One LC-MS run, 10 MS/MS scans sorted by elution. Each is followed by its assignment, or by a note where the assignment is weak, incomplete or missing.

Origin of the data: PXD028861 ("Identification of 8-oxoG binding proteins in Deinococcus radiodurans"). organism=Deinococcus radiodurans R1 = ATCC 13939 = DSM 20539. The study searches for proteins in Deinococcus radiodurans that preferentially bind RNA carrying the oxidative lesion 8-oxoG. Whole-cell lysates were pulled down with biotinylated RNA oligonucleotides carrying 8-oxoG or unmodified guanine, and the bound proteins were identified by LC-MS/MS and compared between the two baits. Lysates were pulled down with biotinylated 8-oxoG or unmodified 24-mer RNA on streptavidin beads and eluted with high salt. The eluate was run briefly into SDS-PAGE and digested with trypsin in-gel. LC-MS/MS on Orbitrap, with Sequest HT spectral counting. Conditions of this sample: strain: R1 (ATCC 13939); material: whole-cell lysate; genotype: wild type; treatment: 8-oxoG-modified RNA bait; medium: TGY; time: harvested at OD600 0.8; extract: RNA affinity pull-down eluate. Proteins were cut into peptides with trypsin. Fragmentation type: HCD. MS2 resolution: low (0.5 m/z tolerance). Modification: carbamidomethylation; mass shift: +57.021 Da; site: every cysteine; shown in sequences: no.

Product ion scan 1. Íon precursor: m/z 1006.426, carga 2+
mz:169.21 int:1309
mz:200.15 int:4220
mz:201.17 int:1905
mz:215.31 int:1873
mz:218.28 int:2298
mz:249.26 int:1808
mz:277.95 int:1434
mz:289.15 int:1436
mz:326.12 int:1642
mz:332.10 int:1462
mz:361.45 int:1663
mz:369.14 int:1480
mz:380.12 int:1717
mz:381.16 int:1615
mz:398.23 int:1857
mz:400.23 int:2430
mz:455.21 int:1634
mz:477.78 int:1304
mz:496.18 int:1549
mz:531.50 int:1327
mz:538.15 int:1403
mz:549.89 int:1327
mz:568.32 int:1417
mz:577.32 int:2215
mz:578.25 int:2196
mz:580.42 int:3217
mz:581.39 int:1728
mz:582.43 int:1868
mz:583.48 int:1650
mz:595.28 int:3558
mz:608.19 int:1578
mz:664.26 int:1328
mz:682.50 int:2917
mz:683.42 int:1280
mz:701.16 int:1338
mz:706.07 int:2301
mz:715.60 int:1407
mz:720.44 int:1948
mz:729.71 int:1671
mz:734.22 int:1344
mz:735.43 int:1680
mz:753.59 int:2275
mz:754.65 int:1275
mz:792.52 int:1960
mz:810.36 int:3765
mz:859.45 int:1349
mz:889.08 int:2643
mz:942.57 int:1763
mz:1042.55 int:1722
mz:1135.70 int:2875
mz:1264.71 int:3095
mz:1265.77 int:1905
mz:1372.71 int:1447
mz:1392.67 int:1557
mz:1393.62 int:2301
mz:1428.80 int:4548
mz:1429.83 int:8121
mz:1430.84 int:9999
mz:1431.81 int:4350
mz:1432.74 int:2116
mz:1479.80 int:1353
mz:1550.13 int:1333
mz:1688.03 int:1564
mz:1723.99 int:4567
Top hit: GGHEDVSAGPVEEQSDEAQA (firm, 99%)
Modified residues: none; Organism: Deinococcus radiodurans; Cleavage: one end was not made by the enzyme
Assignments: {"200.15": "y2-H2O", "218.28": "y2", "289.15": "y3", "496.18": "b5", "577.32": "b6-H2O", "595.28": "b6", "664.26": "b7-H2O", "682.50": "b7", "683.42": "b7 13C", "735.43": "b8-H2O", "753.59": "b8", "754.65": "b8 13C", "792.52": "b9-H2O", "810.36": "b9", "859.45": "y8-H2O", "1135.70": "b12", "1264.71": "b13", "1265.77": "b13 13C", "1392.67": "b14", "1479.80": "b15", "1723.99": "b17"}

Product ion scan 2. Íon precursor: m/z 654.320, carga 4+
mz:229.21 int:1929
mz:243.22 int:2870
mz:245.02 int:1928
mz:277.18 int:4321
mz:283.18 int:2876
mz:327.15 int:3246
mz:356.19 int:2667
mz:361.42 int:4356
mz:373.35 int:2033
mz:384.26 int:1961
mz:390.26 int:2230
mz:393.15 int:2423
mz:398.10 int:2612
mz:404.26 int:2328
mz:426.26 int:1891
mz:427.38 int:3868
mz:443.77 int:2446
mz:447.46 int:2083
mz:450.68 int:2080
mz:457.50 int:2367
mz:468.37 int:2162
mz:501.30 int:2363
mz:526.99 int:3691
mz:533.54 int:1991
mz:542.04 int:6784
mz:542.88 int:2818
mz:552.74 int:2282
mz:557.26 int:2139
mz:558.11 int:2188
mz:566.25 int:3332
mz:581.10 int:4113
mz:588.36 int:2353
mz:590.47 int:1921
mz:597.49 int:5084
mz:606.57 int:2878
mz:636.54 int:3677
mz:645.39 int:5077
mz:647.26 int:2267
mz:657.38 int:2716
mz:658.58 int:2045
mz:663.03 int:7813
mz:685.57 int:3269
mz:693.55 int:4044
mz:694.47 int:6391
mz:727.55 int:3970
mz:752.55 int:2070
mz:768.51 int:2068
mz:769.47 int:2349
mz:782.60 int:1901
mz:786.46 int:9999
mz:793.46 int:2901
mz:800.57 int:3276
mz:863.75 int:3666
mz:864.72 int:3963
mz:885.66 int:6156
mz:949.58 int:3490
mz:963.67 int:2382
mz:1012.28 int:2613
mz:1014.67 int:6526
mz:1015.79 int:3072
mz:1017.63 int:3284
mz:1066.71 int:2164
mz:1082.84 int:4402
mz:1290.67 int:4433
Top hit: KLNEGDEVEFEIEPGQN(deam)GKGPQAK (fair, 75%); KLNEGDEVEFEIEPGQNGKGPQ(deam)AK (speculative, 15%); KLNEGDEVEFEIEPGQ(deam)NGKGPQAK (speculative, 5%)
Localization is not certain.
Organism: Deinococcus radiodurans
Assignments for the leading candidate: {"243.22": "b4^2+", "356.19": "b3", "457.50": "a4", "468.37": "b4-NH3", "542.04": "y11^2+", "606.57": "y12^2+", "657.38": "b6", "663.03": "y13^2+", "685.57": "y7", "727.55": "y14^2+", "768.51": "b7-H2O", "769.47": "b7-NH3", "782.60": "y8-H2O", "786.46": "b7", "800.57": "y8", "885.66": "b8", "1014.67": "b9", "1015.79": "b9 13C", "1082.84": "y11", "1290.67": "b11"}

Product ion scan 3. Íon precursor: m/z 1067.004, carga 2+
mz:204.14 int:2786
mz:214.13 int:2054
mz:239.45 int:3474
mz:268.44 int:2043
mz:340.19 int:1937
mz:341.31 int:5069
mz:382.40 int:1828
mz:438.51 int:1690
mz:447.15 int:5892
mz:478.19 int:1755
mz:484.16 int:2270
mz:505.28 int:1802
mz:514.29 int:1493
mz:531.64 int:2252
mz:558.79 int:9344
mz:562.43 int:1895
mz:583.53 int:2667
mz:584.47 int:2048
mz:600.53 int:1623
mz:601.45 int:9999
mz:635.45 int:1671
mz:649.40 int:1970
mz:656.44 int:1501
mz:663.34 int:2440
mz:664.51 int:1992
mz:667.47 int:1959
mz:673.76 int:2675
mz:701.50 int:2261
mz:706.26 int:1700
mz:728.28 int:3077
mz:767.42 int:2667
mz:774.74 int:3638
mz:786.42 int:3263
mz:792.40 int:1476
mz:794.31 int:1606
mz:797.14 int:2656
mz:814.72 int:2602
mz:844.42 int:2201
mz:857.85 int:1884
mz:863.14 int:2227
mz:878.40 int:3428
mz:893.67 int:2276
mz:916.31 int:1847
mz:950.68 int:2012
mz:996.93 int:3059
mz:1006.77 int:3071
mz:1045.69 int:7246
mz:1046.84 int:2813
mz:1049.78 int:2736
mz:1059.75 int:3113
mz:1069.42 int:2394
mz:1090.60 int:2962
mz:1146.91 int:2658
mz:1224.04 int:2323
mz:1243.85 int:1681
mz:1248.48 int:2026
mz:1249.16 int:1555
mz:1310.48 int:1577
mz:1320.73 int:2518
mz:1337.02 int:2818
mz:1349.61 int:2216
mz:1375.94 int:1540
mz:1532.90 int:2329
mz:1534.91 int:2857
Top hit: no peptide assigned

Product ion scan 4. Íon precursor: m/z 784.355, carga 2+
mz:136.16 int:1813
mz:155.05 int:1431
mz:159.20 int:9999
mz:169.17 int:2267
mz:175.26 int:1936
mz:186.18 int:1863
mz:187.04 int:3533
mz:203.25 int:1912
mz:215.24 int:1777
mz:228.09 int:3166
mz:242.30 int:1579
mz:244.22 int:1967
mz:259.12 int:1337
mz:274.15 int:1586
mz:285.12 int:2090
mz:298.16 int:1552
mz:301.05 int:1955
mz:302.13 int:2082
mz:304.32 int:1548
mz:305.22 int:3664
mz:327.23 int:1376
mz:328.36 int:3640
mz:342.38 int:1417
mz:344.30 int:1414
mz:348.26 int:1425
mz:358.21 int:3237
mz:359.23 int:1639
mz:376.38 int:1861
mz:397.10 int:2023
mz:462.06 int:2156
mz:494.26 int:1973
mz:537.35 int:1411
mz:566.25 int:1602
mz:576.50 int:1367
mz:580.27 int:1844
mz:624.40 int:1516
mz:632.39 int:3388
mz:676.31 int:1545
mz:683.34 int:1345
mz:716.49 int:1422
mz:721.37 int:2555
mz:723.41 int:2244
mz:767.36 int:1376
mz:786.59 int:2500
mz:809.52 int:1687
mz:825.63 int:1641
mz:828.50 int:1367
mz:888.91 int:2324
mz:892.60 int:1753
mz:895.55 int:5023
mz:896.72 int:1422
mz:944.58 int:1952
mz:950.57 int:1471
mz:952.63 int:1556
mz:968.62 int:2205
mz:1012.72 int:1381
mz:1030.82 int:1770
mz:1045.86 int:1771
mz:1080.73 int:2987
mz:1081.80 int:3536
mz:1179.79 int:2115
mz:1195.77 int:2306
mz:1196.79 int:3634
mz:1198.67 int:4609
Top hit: ADWN(deam)GQGDFVTAASK (good, 90%); ADWNGQ(deam)GDFVTAASK (speculative, 5%)
Localization is not certain.
Modified residues: deamidation on N4; Organism: Deinococcus radiodurans
Assignments for the leading candidate: {"159.20": "Imm-W", "169.17": "b2-H2O", "187.04": "b2", "305.22": "y3", "376.38": "y4", "576.50": "y6", "723.41": "y7", "895.55": "y9", "896.72": "y9 13C", "1080.73": "y11", "1195.77": "y12"}

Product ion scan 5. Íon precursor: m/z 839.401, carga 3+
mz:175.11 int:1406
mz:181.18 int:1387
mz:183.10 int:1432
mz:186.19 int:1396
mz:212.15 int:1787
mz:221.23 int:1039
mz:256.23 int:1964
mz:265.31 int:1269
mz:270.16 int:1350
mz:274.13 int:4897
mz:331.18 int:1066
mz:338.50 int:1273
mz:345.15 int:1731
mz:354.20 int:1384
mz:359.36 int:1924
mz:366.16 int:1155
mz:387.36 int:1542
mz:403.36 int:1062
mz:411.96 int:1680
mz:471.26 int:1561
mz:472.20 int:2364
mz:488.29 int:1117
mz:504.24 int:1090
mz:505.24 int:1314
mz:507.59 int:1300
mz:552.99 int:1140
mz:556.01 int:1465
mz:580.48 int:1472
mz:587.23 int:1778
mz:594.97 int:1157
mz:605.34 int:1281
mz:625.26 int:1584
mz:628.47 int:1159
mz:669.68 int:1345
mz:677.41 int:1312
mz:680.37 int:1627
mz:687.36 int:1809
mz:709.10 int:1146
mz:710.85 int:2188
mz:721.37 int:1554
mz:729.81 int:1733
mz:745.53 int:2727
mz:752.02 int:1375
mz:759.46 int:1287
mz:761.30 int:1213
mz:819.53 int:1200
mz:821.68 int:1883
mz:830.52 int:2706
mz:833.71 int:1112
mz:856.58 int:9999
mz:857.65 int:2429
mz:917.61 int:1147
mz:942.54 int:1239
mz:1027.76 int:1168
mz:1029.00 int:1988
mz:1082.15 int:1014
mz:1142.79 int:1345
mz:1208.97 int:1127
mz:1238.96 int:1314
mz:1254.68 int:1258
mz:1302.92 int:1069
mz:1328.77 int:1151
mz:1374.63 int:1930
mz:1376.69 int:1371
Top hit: YPFGHAGDIASADAGTQPGDVVDVR isolated at M+1 (good, 90%)
Modified residues: none; Organism: Deinococcus radiodurans
Assignments: {"175.11": "y1", "274.13": "y2", "488.29": "y4", "587.23": "y5", "687.36": "b14^2+", "759.46": "y7", "830.52": "b17^2+", "856.58": "y8", "857.65": "y8 13C", "1328.77": "y13"}

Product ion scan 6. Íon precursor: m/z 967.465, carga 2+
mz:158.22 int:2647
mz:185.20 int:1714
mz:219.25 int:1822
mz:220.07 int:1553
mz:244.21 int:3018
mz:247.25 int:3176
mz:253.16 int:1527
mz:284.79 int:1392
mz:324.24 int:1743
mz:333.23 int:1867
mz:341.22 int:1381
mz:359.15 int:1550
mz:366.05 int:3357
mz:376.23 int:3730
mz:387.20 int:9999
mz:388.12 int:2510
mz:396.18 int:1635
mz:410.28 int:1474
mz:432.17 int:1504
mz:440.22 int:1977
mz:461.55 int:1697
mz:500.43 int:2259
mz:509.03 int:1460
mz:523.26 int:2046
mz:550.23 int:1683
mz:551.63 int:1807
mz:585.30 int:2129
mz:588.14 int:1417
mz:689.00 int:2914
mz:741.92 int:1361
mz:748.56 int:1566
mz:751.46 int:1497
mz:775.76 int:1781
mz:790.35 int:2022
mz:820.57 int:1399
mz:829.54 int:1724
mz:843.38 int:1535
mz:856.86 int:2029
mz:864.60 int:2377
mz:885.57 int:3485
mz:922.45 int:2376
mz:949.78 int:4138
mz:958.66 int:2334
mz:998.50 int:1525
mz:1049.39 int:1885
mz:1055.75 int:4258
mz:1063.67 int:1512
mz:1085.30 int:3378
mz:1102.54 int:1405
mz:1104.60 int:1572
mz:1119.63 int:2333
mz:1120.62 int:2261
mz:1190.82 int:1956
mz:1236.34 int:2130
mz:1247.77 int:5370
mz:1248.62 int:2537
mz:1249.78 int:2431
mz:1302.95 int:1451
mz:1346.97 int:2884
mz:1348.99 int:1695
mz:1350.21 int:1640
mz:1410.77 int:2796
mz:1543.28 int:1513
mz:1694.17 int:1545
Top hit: FVEFYGAGLSNM(ox)TLPDR isolated at M+1 (firm, 99%)
Modified residues: oxidation on M12; Organism: Deinococcus radiodurans
Assignments: {"158.22": "y1-NH3", "219.25": "a2", "247.25": "b2", "376.23": "b3", "387.20": "y3", "388.12": "y3 13C", "500.43": "y4", "523.26": "b4", "748.56": "y6", "949.78": "y8", "1102.54": "y10-NH3", "1119.63": "y10", "1190.82": "y11", "1247.77": "y12", "1248.62": "y12 13C", "1410.77": "y13"}

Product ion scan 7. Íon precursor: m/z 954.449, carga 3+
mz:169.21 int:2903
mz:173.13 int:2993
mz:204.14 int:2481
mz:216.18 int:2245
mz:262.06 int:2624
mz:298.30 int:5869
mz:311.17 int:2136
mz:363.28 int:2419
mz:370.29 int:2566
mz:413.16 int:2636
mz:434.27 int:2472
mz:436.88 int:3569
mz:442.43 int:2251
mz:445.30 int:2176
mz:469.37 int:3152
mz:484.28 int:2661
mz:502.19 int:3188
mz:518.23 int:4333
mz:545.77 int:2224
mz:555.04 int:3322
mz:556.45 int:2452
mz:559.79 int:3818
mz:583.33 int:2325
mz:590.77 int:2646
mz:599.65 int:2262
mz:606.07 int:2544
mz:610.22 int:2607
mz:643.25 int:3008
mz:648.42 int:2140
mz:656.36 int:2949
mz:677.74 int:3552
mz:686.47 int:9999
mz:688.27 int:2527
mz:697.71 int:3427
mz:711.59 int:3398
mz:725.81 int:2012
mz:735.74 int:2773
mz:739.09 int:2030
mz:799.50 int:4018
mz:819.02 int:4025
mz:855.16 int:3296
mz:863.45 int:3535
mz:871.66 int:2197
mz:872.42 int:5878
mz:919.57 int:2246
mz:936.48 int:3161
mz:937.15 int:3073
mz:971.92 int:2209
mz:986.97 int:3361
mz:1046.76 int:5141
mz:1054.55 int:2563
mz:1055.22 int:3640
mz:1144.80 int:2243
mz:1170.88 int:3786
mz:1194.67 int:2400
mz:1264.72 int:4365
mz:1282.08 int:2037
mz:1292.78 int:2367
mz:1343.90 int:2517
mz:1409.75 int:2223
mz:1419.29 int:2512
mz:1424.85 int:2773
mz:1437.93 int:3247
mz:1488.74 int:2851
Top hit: none found

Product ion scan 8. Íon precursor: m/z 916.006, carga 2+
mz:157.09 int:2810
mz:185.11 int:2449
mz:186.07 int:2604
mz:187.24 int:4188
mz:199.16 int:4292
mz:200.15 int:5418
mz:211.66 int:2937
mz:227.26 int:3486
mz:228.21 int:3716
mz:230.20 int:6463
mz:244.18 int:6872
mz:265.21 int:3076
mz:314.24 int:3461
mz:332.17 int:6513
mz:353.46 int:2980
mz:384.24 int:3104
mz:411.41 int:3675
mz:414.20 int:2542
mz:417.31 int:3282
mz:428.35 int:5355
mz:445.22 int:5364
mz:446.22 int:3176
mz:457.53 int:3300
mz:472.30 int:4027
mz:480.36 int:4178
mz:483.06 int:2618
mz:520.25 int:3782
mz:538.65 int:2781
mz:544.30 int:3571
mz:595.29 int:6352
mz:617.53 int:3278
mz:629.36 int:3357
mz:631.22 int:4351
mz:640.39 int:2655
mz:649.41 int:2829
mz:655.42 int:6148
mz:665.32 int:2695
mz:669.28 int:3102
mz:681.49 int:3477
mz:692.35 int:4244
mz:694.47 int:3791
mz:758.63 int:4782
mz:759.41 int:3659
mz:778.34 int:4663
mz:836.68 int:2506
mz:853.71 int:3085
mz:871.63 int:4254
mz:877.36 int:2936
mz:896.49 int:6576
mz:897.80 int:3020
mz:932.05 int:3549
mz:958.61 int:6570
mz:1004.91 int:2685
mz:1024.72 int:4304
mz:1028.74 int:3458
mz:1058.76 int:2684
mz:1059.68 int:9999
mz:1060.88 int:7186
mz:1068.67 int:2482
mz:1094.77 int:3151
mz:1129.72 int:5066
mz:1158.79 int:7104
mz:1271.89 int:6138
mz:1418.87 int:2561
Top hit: LNPSFIVTVTDVSNVPK isolated at M+1 (firm, 99%)
Modified residues: none; Organism: Deinococcus radiodurans
Assignments: {"200.15": "a2", "228.21": "b2", "244.18": "y2", "457.53": "y4", "544.30": "y5", "655.42": "b6-NH3", "758.63": "y7", "958.61": "y9", "1059.68": "y10", "1158.79": "y11", "1271.89": "y12", "1418.87": "y13"}

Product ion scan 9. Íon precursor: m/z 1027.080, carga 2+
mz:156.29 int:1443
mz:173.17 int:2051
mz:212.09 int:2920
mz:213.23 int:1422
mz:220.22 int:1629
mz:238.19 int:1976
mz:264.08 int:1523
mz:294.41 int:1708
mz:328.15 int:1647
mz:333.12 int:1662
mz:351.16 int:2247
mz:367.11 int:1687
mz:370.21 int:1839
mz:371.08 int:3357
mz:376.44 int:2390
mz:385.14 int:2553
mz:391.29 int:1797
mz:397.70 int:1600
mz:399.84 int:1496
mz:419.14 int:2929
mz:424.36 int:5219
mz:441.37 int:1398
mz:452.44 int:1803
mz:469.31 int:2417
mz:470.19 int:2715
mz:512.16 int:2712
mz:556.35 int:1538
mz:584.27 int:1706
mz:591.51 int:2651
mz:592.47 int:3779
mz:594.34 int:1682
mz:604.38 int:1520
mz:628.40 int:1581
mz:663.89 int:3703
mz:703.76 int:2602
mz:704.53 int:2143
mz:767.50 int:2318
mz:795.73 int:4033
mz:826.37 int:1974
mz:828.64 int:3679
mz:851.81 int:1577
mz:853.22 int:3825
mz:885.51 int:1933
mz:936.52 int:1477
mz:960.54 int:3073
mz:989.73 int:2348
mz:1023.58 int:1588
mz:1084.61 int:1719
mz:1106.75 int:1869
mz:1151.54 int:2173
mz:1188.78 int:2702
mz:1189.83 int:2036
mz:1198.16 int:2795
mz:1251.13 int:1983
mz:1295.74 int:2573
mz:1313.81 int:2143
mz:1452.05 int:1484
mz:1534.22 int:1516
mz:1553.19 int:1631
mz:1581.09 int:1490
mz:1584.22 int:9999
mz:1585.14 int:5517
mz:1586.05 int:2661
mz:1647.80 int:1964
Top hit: AALNVPAQVAQGDILPLSFK isolated at M+1 (tentative, 50%); something unlisted (tentative, 50%)
Assignments: {"238.19": "b3-H2O", "294.41": "y2", "370.21": "b4", "441.37": "a5", "452.44": "b5-NH3", "469.31": "b5", "591.51": "y5", "704.53": "y6", "989.73": "y9", "1188.78": "y11", "1189.83": "y11 13C", "1584.22": "y15", "1585.14": "y15 13C"}

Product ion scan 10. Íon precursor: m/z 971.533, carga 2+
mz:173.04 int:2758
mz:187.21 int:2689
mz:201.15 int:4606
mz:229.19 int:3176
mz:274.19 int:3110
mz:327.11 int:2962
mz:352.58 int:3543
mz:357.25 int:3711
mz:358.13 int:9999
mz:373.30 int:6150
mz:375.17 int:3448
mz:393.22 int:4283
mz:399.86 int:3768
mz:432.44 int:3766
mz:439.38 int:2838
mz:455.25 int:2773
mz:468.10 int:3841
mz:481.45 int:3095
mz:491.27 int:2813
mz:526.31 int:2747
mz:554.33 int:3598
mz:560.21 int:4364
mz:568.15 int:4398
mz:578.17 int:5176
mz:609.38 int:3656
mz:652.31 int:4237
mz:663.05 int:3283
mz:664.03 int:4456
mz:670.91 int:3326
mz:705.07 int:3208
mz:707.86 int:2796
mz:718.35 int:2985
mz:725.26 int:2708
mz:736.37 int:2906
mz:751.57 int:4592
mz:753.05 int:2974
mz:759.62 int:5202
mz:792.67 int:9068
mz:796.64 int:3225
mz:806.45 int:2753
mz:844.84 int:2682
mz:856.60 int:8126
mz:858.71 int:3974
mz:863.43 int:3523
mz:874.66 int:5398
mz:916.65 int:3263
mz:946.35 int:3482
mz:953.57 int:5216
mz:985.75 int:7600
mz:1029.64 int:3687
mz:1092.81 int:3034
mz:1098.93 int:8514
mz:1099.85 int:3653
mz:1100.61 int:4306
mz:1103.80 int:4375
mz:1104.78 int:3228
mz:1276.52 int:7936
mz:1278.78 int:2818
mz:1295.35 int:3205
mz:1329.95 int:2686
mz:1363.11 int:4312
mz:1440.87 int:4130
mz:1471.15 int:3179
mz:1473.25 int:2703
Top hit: EVELEDKLENIGAQLLK isolated at M+1 (firm, 99%)
Modified residues: none; Organism: Deinococcus radiodurans
Assignments: {"201.15": "a2", "229.19": "b2", "358.13": "b3", "373.30": "y3", "736.37": "y13^2+", "792.67": "y14^2+", "856.60": "y8", "985.75": "y9", "1098.93": "y10", "1099.85": "y10 13C", "1440.87": "b13", "1471.15": "y13"}